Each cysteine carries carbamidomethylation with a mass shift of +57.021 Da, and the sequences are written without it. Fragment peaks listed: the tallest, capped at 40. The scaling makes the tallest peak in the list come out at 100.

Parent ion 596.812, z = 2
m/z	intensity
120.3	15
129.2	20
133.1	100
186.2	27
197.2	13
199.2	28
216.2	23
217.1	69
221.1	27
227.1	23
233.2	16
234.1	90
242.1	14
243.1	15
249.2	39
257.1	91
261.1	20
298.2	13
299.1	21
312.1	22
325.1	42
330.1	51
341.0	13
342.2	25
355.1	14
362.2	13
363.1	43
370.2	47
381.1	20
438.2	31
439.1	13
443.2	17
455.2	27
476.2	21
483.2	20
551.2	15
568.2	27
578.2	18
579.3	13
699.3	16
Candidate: AGQLLSELFTN (prob. 80%); or AGQLISELFTN (prob. 20%)
Mass alone cannot separate the I and L versions.
Precursor neutral mass: 1191.609 Da
Fragment ions under the best match: 133.1 y1; 234.1 y2; 381.1 y3; 129.2 b2; 257.1 b3; 370.2 b4; 483.2 b5; 699.3 b7; 363.1 y3-H2O; 476.2 y4-H2O; 342.2 a4

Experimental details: Taxon: Homo sapiens. Recorded for this sample: run type: fraction series; strain: HCCLM3; material: cultured cells; health: hepatocellular carcinoma; medium: DMEM with 10% fetal bovine serum; extract: whole-cell lysate tryptic peptides, high-pH reversed-phase fractionated; fraction: 5. Peptides were produced with trypsin as the protease. These are HCD spectra acquired on Q Exactive HF. Fragment masses are of low resolution, good to about 0.5 m/z.